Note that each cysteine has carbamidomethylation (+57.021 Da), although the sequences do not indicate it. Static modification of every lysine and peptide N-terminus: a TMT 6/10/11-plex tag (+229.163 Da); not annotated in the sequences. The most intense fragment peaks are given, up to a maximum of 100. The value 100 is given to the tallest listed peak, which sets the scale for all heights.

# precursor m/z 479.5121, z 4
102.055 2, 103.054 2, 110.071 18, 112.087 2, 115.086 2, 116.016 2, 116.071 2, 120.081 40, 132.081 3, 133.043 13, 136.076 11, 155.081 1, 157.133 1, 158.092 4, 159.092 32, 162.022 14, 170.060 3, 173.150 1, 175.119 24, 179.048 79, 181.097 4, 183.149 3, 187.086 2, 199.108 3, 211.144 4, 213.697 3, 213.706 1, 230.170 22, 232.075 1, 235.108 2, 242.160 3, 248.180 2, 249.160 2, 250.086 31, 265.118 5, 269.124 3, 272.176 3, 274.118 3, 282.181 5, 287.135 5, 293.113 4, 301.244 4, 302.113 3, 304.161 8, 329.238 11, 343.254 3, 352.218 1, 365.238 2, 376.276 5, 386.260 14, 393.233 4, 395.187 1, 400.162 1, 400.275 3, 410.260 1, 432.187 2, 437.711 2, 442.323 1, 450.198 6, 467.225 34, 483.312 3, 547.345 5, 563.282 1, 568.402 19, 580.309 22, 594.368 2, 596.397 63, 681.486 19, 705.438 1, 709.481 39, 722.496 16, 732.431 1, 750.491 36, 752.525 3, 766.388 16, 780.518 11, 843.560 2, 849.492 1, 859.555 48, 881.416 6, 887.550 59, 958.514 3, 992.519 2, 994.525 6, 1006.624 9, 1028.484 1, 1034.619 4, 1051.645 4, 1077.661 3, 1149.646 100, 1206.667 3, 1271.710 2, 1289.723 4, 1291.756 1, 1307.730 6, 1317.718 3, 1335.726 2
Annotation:
| m/z | ion |
|---|---|
| 102.055 | Imm-E |
| 110.071 | Imm-H |
| 112.087 | Imm-R-NH3 |
| 120.081 | Imm-F |
| 136.076 | Imm-Y |
| 158.092 | y1-NH3 |
| 159.092 | Imm-W |
| 175.119 | y1 |
| 230.170 | intact tag |
| 265.118 | internal-YE-CO |
| 274.118 | internal-DW-CO |
| 287.135 | y2-NH3 |
| 293.113 | internal-YE |
| 302.113 | internal-DW |
| 304.161 | y2 |
| 365.238 | a1 |
| 393.233 | b1 |
| 400.162 | internal-HFD |
| 450.198 | y3-NH3 |
| 467.225 | y3 |
| 563.282 | y4-NH3 |
| 580.309 | y4 |
| 722.496 | a2 |
| 750.491 | b2 |
| 766.388 | y5 |
| 859.555 | a3 |
| 881.416 | y6 |
| 887.550 | b3 |
| 1006.624 | a4 |
| 1028.484 | y7 |
| 1034.619 | b4 |
| 1149.646 | b5 |
| 1307.730 | a6 |
| 1317.718 | b6-H2O |
| 1335.726 | b6 |
ID: YKHFDWLYER (0.99)
Chemical formula: C87[13C]8H133N19[15N]2O21
Intensity explained: 56%
Bonds covered: 9 of 9
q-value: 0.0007
Order not fixed by the main ion series: none

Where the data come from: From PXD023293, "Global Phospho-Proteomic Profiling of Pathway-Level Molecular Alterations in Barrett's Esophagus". Derived from Homo sapiens. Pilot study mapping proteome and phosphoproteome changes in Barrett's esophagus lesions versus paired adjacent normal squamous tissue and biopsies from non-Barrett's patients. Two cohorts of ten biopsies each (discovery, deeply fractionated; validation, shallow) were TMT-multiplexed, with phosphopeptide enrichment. Recorded for this sample: material: esophageal biopsy; multiplexed: Barrett's esophagus, paired adjacent normal and non-Barrett's control biopsies. Enzyme: trypsin. MS used: Q Exactive HF-X. Peaks come from MaxQuant's processed lists, in which most multiply charged fragments are given as 1+.